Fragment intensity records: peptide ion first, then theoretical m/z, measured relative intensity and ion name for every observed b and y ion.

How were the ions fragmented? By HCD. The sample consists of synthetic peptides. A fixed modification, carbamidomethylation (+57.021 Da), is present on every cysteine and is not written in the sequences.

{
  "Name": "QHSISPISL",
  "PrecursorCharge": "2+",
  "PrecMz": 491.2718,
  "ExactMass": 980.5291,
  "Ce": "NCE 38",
  "msms": [[219.134, 100, "y2"], [132.102, 66, "y1"], [553.273, 41, "b5"], [266.125, 29, "b2"], [353.157, 19, "b3"], [110.071, 8, "imm. H"], [325.666, 8, "b6 2+"], [466.241, 7, "b4"], [650.326, 6, "b6"], [277.140, 3, "b5 2+"], [763.410, 3, "b7"], [429.271, 1, "y4"], [516.303, 1, "y5"]]
}

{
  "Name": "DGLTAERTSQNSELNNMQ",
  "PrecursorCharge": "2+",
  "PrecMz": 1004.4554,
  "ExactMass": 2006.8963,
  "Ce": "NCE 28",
  "msms": [[278.117, 100, "y2"], [147.076, 85, "y1"], [931.421, 68, "b17 2+"], [1059.506, 54, "b10"], [1389.624, 49, "b13"], [1173.549, 39, "b11"], [743.368, 35, "b7"], [844.416, 31, "b8"], [865.901, 31, "b16 2+"], [506.203, 30, "y4"], [392.160, 29, "y3"], [1260.582, 24, "b12"], [808.879, 23, "b15 2+"], [286.140, 22, "b3"], [387.187, 21, "b4"], [695.316, 19, "b13 2+"], [1502.708, 17, "b14"], [619.287, 16, "y5"], [587.267, 11, "b6"], [751.858, 11, "b14 2+"], [835.361, 9, "y7"], [630.794, 8, "b12 2+"], [458.225, 5, "b5"], [748.329, 5, "y6"], [949.404, 4, "y8"], [1616.751, 4, "b15"], [1421.644, 3, "y12"], [173.056, 2, "b2"]]
}

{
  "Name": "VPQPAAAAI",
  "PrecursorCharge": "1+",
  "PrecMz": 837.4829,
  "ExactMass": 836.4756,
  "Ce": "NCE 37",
  "msms": [[513.303, 100, "y6"], [325.187, 88, "b3"], [197.128, 76, "b2"], [203.139, 36, "y2"], [493.277, 27, "b5"], [564.314, 22, "b6"], [635.351, 15, "b7"], [345.213, 10, "y4"], [132.102, 9, "y1"], [274.176, 8, "y3"], [738.414, 7, "y8"], [706.388, 5, "b8"], [416.250, 3, "y5"]]
}

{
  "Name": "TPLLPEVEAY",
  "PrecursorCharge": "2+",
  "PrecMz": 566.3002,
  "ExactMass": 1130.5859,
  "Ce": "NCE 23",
  "msms": [[182.081, 100, "y1"], [879.482, 85, "b8"], [950.519, 79, "b9"], [253.118, 49, "y2"], [750.440, 28, "b7"], [425.276, 12, "b4"], [651.371, 12, "b6"], [707.325, 7, "y6"], [312.192, 3, "b3"], [382.161, 3, "y3"]]
}